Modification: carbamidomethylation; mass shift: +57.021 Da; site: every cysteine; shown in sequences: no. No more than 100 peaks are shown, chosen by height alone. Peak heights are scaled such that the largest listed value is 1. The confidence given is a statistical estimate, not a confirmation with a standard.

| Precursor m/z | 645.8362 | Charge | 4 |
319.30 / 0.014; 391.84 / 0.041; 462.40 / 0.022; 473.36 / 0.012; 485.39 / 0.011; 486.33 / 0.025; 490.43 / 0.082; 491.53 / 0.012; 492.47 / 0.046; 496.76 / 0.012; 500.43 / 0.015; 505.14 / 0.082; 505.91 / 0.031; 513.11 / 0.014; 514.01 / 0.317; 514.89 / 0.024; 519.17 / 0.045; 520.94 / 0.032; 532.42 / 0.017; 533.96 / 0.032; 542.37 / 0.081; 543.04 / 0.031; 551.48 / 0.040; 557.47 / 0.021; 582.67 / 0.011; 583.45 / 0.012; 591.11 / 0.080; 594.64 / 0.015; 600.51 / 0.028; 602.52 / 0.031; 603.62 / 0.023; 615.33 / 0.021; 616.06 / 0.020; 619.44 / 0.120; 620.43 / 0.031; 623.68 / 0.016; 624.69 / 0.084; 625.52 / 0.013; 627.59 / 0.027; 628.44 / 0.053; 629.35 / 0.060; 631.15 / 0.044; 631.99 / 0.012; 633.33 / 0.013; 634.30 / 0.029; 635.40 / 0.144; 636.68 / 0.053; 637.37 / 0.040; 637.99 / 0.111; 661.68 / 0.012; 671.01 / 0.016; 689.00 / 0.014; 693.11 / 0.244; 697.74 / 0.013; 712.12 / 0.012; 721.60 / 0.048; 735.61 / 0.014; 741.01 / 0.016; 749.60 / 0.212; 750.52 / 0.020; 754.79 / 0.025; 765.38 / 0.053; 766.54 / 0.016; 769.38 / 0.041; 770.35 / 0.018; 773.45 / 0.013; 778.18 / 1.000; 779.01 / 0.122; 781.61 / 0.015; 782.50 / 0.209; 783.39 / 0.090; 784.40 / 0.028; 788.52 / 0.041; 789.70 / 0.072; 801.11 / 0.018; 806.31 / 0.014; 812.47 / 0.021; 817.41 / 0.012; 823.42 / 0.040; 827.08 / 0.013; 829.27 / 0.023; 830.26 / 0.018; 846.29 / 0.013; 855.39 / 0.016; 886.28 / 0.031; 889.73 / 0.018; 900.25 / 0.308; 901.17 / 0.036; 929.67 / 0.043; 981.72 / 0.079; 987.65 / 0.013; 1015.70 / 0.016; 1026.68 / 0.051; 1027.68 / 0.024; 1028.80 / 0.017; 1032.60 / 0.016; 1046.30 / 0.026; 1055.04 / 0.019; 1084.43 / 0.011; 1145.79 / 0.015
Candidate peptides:
#1 ITLTSRAFHNDQLGPFYEK[Carbamyl]TAK (prob. 85%)
#2 ITLTSRAFHNDQLGPFYEKTAK[Carbamyl] (prob. 5%)
The site of the modification is ambiguous.
Modified residues: carbamylation on K19; Chemical formula: C116H178N32O35; Theoretical neutral mass: 2579.3132 Da; Mass error: +1.0 ppm; Bond coverage: 7 of 21; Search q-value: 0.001; From protein: Ornithine aminotransferase (rocD, P38021); Residues: 75-96; Taxon: Bacillus subtilis; Order not shown by the fragments: I1-Q12, K19-K22
Ions assigned, assuming the first:
- 490.43: y4
- 619.44: y5
- 782.50: y6
- 929.67: y7
- 1026.68: y8
- 514.01: y8^2
- 542.37: y9^2
- 693.11: b12^2
- 749.60: b13^2
- 778.18: b14^2
- 900.25: b16^2
- 981.72: b17^2
- 1046.30: b18^2
- 491.53: y4 isotope
- 620.43: y5 isotope
- 783.39: y6 isotope

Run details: The biological source of the sample is Bacillus subtilis subsp. subtilis str. 168. The sample: strain: 168 trp+; material: cells; extract: Lys-C digest; method: LTQ Orbitrap Elite, CID. These are CID spectra. MS2 resolution: low (0.5 m/z tolerance).